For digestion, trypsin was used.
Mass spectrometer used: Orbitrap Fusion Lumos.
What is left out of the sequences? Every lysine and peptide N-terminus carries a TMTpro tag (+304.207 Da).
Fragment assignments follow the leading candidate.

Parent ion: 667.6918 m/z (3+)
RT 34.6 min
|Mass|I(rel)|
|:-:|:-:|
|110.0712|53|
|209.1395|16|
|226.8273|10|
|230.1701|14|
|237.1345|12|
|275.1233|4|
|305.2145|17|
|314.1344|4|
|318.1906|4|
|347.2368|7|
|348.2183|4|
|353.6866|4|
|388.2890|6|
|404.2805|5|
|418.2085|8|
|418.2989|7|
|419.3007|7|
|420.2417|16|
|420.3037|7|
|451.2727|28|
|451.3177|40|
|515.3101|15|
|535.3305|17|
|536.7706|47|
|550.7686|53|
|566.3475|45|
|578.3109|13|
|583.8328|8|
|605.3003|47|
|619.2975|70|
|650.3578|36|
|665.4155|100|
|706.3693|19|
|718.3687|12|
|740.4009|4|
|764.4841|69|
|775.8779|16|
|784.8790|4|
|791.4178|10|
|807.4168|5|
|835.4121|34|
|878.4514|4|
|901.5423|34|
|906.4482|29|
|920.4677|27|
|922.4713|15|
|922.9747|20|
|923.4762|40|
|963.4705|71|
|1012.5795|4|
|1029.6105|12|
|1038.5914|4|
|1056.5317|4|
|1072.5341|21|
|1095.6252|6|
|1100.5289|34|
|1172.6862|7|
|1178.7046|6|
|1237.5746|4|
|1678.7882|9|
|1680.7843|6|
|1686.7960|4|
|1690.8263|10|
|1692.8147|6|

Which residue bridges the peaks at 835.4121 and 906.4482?
That is a gap of 71.0361, so it matches alanine (A) (residue mass 71.0371).

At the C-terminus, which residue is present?
K, lysine.

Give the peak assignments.
y1 451.32, y2 566.35, y3 665.42, y4 764.48, y5 901.54, y5^2+ 451.27, y7 1095.63, y8^2+ 583.83, y12^2+ 791.42, b1 420.24, b3 578.31, b4 706.37, b5 835.41, b6 906.45, b7 963.47, b8 1100.53, b8^2+ 550.77, b9^2+ 619.30, b11^2+ 718.37, b12^2+ 775.88, a5 807.42, a6 878.45, a8 1072.53, internal HV-CO 209.14, internal HV 237.13, internal HH 275.12, imm(H) 110.07, whole tag 305.21

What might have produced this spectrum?
- DSAQEAGHHVVDK - very high

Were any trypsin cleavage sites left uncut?
Missed cleavages: none.

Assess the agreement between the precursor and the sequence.
By calculation the m/z is 667.6930, which means an error of -1.8 ppm.

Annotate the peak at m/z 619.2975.
m/z 619.2975 is b9^2+: the first 9 residues (DSAQEAGHH), charge 2+.

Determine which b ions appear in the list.
b1, b3, b4, b5, b6, b7, b8, b9, b11 and b12.